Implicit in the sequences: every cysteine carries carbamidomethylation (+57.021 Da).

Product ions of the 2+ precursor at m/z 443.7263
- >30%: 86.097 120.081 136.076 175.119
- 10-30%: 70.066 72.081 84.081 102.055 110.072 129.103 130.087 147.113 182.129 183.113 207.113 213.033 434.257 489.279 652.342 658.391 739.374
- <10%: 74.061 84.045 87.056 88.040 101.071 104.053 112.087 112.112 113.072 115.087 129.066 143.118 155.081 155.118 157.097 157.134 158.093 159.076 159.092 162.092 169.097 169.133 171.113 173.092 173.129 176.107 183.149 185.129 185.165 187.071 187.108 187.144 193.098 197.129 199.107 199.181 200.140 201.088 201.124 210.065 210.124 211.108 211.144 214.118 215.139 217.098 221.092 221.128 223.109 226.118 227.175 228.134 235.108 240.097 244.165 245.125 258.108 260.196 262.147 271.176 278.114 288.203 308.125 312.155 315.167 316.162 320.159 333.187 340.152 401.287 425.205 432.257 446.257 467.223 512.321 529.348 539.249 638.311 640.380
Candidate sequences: {"FSYGVASR": 0.99}
Matched intensity: 46%
Protein match: Glutamine synthetase (gln-3, Q9U307)
Location: 317-324
Taxon: Caenorhabditis elegans
Neutral mass: 885.438 Da
Residues whose order the peaks leave open: A6-S7
Assignments: 72.081 [imm(V)], 112.087 [imm(R-17)], 120.081 [imm(F)], 129.103 [internal GV-28], 136.076 [imm(Y)], 143.118 [internal VA-28], 157.097 [internal GV], 158.093 [y(1)-17], 159.076 [internal AS], 171.113 [internal VA], 175.119 [y(1)], 193.098 [internal YG-28], 207.113 [a(2)], 217.098 [b(2)-18], 221.092 [internal YG], 228.134 [internal GVA], 235.108 [b(2)], 245.125 [y(2)-17], 308.125 [internal SYG], 315.167 [internal GVAS], 316.162 [y(3)-17], 320.159 [internal YGV], 333.187 [y(3)], 432.257 [y(4)], 489.279 [y(5)], 652.342 [y(6)], 739.374 [y(7)]

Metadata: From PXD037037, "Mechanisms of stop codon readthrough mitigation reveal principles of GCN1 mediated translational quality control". Species in the dataset: Caenorhabditis elegans and Homo sapiens. The peptides result from digestion with trypsin. Peptides were fragmented with HCD and the spectra were recorded on Q Exactive HF.